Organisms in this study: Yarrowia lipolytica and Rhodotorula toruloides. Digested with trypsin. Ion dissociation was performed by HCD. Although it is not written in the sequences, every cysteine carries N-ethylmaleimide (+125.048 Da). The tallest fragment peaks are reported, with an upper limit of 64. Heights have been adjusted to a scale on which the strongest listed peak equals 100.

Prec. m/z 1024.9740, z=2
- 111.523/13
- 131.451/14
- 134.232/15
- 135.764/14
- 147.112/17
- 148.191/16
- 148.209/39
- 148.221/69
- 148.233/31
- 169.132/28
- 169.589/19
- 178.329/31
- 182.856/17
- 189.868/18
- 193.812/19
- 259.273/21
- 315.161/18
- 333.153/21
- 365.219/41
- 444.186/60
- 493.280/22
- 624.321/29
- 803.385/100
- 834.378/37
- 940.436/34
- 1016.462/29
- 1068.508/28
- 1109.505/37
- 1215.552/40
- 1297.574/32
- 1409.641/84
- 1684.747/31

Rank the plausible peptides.
(-17.03)-QFGQPVGHFQGMQMQFAK (confidence 0.99)

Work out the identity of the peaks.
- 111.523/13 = ?
- 131.451/14 = ?
- 134.232/15 = ?
- 135.764/14 = ?
- 147.112/17 = y1
- 148.191/16 = ?
- 148.209/39 = ?
- 148.221/69 = ?
- 148.233/31 = ?
- 169.132/28 = ?
- 169.589/19 = ?
- 178.329/31 = ?
- 182.856/17 = ?
- 189.868/18 = ?
- 193.812/19 = ?
- 259.273/21 = ?
- 315.161/18 = ?
- 333.153/21 = internal FGQ
- 365.219/41 = y3
- 444.186/60 = b4
- 493.280/22 = y4
- 624.321/29 = y5
- 803.385/100 = y14^2
- 834.378/37 = b8
- 940.436/34 = y8
- 1016.462/29 = p-NH3^2
- 1068.508/28 = y9
- 1109.505/37 = b10
- 1215.552/40 = y10
- 1297.574/32 = b12
- 1409.641/84 = y12
- 1684.747/31 = b15

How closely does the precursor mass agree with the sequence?
The m/z calculates to 1024.9771, so the error is -3.0 ppm.

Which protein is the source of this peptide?
Short/branched chain specific acyl-CoA dehydrogenase, mitochondrial (RHTO0S_08e00650g, A0A061B1K7, Rhodotorula toruloides), residues 308 to 325; the same sequence is also encoded elsewhere (other genes: 2).

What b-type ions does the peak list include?
b4, b8, b10, b12 and b15.

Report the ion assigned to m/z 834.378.
Ion b8 is the peak at m/z 834.378: the first 8 residues (QFGQPVGH), charge 1+.